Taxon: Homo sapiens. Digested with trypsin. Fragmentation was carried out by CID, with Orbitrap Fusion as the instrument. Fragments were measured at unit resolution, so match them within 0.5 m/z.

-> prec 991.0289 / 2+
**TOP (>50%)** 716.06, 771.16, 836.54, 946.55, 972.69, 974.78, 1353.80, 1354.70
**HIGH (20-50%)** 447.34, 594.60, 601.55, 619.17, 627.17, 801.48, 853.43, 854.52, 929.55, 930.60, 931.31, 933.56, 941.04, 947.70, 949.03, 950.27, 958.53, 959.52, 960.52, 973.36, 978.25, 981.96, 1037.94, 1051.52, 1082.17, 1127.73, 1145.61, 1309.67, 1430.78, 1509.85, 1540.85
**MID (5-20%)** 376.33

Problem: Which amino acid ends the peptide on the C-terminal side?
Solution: Residue: lysine (K).

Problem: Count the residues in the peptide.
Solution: 13 residues.

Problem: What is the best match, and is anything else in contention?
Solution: [TMT6plex]-LESLEETNPEYAK[TMT6plex], probability 99%

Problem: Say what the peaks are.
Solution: 376.33 [y1]; 447.34 [y2]; 836.54 [y5]; 1051.52 [y7]; 1309.67 [y9]; 1509.85 [y11]; 801.48 [b5]; 930.60 [b6]; 1145.61 [b8]; 933.56 [y6-17]; 981.96 [p-18^2]

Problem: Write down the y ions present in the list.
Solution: y1, y2, y5, y7, y9 and y11.

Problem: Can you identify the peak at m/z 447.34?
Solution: The peak at m/z 447.34 is the ion y2, which here means the last 2 residues (AK), charge 1+.

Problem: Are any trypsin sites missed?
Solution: No.